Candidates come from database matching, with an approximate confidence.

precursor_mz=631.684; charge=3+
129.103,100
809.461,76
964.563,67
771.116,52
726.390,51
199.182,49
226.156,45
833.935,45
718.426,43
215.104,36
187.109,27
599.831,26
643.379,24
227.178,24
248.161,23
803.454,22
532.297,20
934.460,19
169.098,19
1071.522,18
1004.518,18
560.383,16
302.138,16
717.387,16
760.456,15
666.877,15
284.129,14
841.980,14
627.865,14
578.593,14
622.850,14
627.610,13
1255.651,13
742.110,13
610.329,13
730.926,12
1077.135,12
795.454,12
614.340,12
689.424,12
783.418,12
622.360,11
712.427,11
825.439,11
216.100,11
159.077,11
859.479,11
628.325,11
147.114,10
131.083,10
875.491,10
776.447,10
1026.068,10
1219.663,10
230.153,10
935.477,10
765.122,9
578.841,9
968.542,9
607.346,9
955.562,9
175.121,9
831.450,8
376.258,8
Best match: LLTNPVALHGDEKGW[+15.9949]VK
Assignment confidence: 35%
Other contenders: another sequence or form (65%)
Interpreted peaks: 147.114 y1+, 934.460 y8+, 1071.522 y9+, 1255.651 y11+, 628.325 y11++, 726.390 y13++, 783.418 y14++, 833.935 y15++, 227.178 b2+, 129.103 y1-H2O+, 717.387 y13-H2O++, 199.182 a2+

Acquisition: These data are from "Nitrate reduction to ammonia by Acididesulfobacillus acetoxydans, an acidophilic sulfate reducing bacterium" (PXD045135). The specimen is from Acididesulfobacillus acetoxydans. Sample conditions: strain: DSM 29876; material: cells; medium: anoxic basal medium with glycerol and yeast extract; time: mid-exponential phase; treatment: sulfate as electron acceptor (20 mM sulfate). The sample was digested using trypsin. Measured on Orbitrap Exploris 480 (HCD).